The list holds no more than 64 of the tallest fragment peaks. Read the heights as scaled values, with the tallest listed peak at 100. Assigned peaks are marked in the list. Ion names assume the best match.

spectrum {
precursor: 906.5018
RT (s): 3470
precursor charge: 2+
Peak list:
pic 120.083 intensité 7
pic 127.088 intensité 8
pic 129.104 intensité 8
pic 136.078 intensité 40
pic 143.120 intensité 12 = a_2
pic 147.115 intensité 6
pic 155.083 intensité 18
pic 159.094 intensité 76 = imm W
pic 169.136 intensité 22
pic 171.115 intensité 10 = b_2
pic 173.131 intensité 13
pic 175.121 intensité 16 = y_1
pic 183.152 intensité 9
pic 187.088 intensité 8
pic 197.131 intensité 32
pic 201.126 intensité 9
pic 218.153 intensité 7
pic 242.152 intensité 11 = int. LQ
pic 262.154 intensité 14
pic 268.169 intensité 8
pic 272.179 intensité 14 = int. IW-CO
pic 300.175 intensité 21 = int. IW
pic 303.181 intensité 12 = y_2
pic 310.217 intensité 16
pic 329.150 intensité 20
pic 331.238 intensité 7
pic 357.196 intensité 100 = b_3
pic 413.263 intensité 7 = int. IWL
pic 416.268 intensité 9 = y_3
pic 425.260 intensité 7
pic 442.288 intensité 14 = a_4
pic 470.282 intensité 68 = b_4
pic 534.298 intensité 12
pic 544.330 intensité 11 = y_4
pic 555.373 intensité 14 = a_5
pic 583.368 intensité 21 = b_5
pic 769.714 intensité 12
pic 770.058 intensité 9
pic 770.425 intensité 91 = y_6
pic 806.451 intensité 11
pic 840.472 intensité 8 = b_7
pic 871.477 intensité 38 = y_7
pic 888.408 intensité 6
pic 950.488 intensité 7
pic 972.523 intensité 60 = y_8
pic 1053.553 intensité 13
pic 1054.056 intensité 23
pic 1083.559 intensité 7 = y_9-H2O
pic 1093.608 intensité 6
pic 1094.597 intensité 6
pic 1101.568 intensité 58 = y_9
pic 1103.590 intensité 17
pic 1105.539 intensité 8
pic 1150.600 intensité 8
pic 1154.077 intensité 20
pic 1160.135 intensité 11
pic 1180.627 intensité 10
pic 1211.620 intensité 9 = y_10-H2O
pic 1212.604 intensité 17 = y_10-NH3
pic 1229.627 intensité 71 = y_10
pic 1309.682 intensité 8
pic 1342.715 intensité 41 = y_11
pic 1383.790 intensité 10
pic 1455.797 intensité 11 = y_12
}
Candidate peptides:
#1 GIWLLQETTPEQLQR - 0.99
Molecular formula: C81H130N22O25
Theoretical neutral mass: 1810.9577 Da
Precursor error: +17.3 ppm
Explained intensity: 64%
Protein match: Phosphoglycerate dehydrogenase (RAK27_02710, A0AAW9JXY9)
Protein's organism: Carnobacterium maltaromaticum
Neutral mass: 1810.989 Da

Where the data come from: Experimental condition: material: bacterial cells; medium: meat simulation medium; time: exponential growth phase. Proteolysis was carried out with trypsin. Acquired on Q Exactive HF-X with HCD.